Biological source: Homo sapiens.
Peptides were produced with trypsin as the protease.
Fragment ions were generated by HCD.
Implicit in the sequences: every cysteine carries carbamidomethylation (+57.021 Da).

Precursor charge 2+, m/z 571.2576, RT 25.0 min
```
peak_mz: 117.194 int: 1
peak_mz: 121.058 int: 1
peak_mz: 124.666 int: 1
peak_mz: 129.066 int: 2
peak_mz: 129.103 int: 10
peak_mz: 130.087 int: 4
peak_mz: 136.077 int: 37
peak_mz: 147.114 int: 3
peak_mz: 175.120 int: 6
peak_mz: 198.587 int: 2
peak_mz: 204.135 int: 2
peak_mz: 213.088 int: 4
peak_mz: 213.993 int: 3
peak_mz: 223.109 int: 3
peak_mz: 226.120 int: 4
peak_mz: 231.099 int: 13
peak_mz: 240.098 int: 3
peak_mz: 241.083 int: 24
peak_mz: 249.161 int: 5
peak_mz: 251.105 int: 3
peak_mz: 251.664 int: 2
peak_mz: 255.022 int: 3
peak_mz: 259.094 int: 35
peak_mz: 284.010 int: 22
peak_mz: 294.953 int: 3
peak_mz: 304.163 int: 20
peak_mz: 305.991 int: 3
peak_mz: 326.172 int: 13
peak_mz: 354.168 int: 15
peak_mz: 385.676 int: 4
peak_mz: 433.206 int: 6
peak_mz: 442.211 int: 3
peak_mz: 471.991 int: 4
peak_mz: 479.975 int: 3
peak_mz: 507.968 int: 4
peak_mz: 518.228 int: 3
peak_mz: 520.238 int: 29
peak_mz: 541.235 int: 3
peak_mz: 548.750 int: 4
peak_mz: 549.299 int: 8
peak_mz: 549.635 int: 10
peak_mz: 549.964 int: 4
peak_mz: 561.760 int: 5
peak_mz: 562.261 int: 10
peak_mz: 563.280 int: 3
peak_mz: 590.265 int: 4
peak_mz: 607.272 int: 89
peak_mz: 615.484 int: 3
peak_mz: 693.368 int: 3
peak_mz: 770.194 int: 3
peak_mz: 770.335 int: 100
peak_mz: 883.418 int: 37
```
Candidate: Q(+0.98)EIYSSEER [99%]
Modifications: deamidation on Q1 | Elemental formula: C47H72N12O21 | Error: +6.3 ppm | Taxon: Homo sapiens | Stretches of unproven order: Q1-E2
Explained peaks: 175.120 is y1+ | 304.163 is y2+ | 433.206 is y3+ | 520.238 is y4+ | 607.272 is y5+ | 770.335 is y6+ | 883.418 is y7+ | 442.211 is y7++ | 259.094 is b2+ | 241.083 is b2-H2O+ | 354.168 is b3-H2O+ | 231.099 is a2+ | 223.109 is internal-YS-CO | 251.105 is internal-YS | 136.077 is immonium Y